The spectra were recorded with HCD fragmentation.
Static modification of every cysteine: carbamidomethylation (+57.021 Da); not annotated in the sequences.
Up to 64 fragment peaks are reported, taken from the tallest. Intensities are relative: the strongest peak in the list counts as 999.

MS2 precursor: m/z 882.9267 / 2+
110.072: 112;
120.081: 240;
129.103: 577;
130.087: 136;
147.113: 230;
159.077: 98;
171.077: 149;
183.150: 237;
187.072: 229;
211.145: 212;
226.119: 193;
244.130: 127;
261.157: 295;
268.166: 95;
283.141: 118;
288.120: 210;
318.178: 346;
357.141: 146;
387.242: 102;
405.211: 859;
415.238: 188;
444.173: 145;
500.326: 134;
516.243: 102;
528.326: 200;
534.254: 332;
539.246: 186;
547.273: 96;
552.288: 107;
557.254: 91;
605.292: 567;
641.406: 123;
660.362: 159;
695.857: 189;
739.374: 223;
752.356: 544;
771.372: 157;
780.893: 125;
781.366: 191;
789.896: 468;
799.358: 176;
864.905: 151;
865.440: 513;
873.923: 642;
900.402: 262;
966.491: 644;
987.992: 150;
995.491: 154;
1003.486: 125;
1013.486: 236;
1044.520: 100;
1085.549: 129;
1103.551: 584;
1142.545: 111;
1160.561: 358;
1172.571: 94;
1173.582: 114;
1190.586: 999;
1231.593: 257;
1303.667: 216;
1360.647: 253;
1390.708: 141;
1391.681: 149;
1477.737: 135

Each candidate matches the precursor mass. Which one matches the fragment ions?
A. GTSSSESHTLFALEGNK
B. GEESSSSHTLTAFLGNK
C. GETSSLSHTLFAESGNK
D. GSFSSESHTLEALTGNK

C, peptide GETSSLSHTLFAESGNK. Ion matches (b and y): 4 for A, 5 for B, 25 for C and 3 for D.

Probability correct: 0.99
Fragment annotation:
147.11: y1
261.16: y2
318.18: y3
405.21: y4
534.25: y5
605.29: y6
752.36: y7
865.44: y8
966.49: y9
1103.55: y10
1190.59: y11
1303.67: y12
1390.71: y13
695.86: y13²⁺
1477.74: y14
739.37: y14²⁺
789.90: y15²⁺
187.07: b2
288.12: b3
799.36: b8
900.40: b9
1013.49: b10
1160.56: b11
1231.59: b12
1360.65: b13
129.10: y1-H2O
130.09: y1-NH3
244.13: y2-NH3
516.24: y5-H2O
1085.55: y10-H2O
1172.57: y11-H2O
780.89: y15-H2O²⁺
357.14: b4-H2O
444.17: b5-H2O
557.25: b6-H2O
995.49: b10-H2O
1142.55: b11-H2O
159.08: a2
873.92: precursor-H2O²⁺
110.07: immonium H
120.08: immonium F
1173.58: y11-H2O M+1